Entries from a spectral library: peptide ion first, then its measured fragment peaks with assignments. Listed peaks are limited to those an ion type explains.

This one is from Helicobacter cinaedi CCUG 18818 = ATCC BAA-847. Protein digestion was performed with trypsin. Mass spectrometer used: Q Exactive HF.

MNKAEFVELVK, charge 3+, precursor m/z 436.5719
934.525/21 <y8>, 587.377/12 <y5>, 488.311/33 <y4>, 470.299/14 <y4-H2O>, 359.266/18 <y3>, 342.203/18 <VEL internal>, 246.182/26 <y2>, 147.113/69 <y1>, 130.086/44 <y1-NH3>, 129.102/100 <y1-H2O>,
120.081/71 <imm F>, 104.053/26 <imm M>, 102.055/17 <imm E>
Certainty: secure

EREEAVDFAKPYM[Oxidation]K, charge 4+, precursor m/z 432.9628
753.397/18 <y6>, 689.395/12 <y6-CH4SO>, 682.363/18 <y5>, 618.366/10 <y5-CH4SO>, 615.274/74 <b5>, 597.262/40 <b5-H2O>, 587.275/21 <a5>, 554.264/58 <y4>, 544.236/67 <b4>, 526.226/39 <b4-H2O>,
516.240/17 <a4>, 508.252/28 <y8^2>, 490.267/42 <y4-CH4SO>, 476.251/14 <y8-CH4SO^2>, 450.738/15 <y7^2>, 418.736/12 <y7-CH4SO^2>, 415.193/14 <b3>, 408.160/13 <PYM[Oxidation] internal>, 397.181/15 <b3-H2O>, 294.147/22 <y2>,
286.150/10 <b2>, 263.103/21 <DF internal>, 235.108/79 <DF-CO internal>, 200.140/17 <AK internal>, 147.113/21 <y1>, 136.075/10 <imm Y>, 130.086/17 <y1-NH3>, 129.102/100 <y1-H2O>, 120.081/50 <imm F>
Certainty: secure

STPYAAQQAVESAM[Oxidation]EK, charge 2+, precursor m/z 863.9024
1278.600/50 <y12>, 1214.596/37 <y12-CH4SO>, 1207.565/46 <y11>, 1143.566/35 <y11-CH4SO>, 1136.529/30 <y10>, 1119.496/22 <y10-NH3>, 1072.533/25 <y10-CH4SO>, 1008.469/34 <y9>, 991.442/25 <y9-NH3>, 944.474/27 <y9-CH4SO>,
880.407/55 <y8>, 816.408/37 <y8-CH4SO>, 809.365/38 <y7>, 769.859/38 <y14^2>, 745.377/21 <y7-CH4SO>, 737.861/28 <y14-CH4SO^2>, 710.303/56 <y6>, 659.315/15 <PYAAQQ internal>, 581.260/42 <y5>, 531.256/26 <PYAAQ internal>,
517.260/19 <y5-CH4SO>, 494.227/16 <y4>, 423.194/22 <y3>, 403.198/40 <PYAA internal>, 332.161/100 <PYA internal>, 268.129/20 <b3-H2O>, 136.076/17 <imm Y>, 129.102/13 <y1-H2O>
Certainty: secure